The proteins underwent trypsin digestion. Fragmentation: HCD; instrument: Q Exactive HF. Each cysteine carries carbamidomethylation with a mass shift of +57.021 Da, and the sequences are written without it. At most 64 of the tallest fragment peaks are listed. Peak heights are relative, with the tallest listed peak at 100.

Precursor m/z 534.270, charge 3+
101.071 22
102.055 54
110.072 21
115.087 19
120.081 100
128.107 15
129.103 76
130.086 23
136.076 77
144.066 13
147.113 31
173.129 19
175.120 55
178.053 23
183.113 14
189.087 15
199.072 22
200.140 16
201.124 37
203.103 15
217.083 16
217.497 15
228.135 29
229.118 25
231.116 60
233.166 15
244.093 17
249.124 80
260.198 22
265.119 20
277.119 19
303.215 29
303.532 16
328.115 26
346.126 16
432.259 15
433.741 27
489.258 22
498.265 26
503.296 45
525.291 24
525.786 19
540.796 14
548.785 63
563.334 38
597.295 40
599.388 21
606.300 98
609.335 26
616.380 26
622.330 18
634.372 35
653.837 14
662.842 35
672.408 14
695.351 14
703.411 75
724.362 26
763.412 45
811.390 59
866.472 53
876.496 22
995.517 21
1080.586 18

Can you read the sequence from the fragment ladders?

The neutral mass is 1599.788 Da for the 3+ precursor at m/z 534.270.

Take water plus a proton (19.018) as the start and read the y series from the C-terminus:
y1 175.120: +156.102 = R
y2 303.215: +128.095 = K
y3 432.259: +129.044 = E
y4 503.296: +71.037 = A
y5 616.380: +113.084 = L/I
y6 703.411: +87.031 = S
y7 866.472: +163.061 = Y
y8 995.517: +129.045 = E
Intact peptide (MH+) less the final y ion: 605.28 = an unresolved gap

Reading, N- to C-terminus: {605.28}EYSLAEKR (unresolved stretches are given as masses). L is written for L/I.

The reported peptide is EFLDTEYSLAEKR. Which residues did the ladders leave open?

605.28 = EFLDT (calculated 605.270)
Peptide mass: 1599.778 Da (calculated).

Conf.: 0.99
Labelled peaks:
102.055,a1+
120.081,imm F
136.076,imm Y
173.129,SL-CO internal
175.120,y1+
183.113,SL-H2O internal
189.087,DT-CO internal
199.072,DT-H2O internal
201.124,SL internal
217.083,DT internal
229.118,LD internal
249.124,a2+
277.119,b2+
303.215,y2+
328.115,DTE-H2O internal
346.126,DTE internal
432.259,y3+
433.741,y7++
489.258,y8-H2O++
498.265,y8++
503.296,y4+
548.785,y9++
597.295,y10-H2O++
606.300,y10++
616.380,y5+
653.837,y11-H2O++
662.842,y11++
703.411,y6+
866.472,y7+
995.517,y8+
Looks chimeric with: INEYGFIEAPYRK (3+), giving y1+ 147.113, b2+ 228.135, y4+ 563.334, y5+ 634.372, y6+ 763.412, y7+ 876.496, y9+ 1080.586